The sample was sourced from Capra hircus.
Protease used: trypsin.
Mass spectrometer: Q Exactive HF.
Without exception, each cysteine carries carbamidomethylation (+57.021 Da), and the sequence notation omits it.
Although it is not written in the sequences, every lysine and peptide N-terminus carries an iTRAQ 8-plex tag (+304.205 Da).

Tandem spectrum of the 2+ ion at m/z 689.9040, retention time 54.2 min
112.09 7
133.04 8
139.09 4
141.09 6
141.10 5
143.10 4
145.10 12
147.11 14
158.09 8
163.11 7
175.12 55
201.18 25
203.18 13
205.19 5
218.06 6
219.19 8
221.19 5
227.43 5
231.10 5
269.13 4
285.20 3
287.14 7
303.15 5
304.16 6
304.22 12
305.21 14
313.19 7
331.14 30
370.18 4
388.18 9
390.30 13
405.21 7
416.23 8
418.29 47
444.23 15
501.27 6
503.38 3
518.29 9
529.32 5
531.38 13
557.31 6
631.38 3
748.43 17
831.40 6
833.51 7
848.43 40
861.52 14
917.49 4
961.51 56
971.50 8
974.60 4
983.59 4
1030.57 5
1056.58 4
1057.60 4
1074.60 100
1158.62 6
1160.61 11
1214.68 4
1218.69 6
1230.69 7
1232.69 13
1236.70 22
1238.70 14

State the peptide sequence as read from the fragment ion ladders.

With a charge of 2+, the precursor at m/z 689.9040 amounts to 1377.793 Da as a neutral molecule.

y series (read from the C-terminus; start 19.018, water plus a proton):
y1 175.12: +156.10 = R
y2 304.16: +129.04 = E
y3 405.21: +101.05 = T
y4 518.29: +113.08 = L/I
y5 631.38: +113.09 = L/I
y7 848.43: +217.05 = maybe C(+57.02) + G; order not shown
y8 961.51: +113.08 = L/I
Taking the last y ion from MH+ leaves 417.29 = L/I with the terminal +304.21

With a proton (1.007) as the starting point, the b ladder from the N-terminus reads:
b1 418.29: +417.28 = L/I with the terminal +304.21
b2 531.38: +113.09 = L/I
b4 748.43: +217.05 = maybe C(+57.02) + G; order not shown
b5 861.52: +113.09 = L/I
b6 974.60: +113.08 = L/I
Delta (MH+ - H2O - last b): 386.19 = a gap of unknown composition

So far the sequence reads LL(217.05 Da)LLTER, with masses in place of the unread parts. L is written for L/I.

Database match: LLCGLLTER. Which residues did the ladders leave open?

The gap of 217.05 is C[+57.0215]G, calculated 217.052.
Its calculated mass is 1377.796 Da, and the precursor gives 1377.793.

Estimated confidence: very high
Matched peaks: 112.09 imm R-NH3; 133.04 imm C(cam); 158.09 y1-NH3; 175.12 y1; 218.06 CG internal; 231.10 TE internal; 287.14 y2-NH3; 304.16 y2; 331.14 LCG internal; 388.18 y3-NH3; 390.30 a1; 405.21 y3; 418.29 b1; 444.23 LCGL internal; 501.27 y4-NH3; 503.38 a2; 518.29 y4; 531.38 b2; 631.38 y5; 748.43 b4; 831.40 y7-NH3; 848.43 y7; 861.52 b5; 961.51 y8; 974.60 b6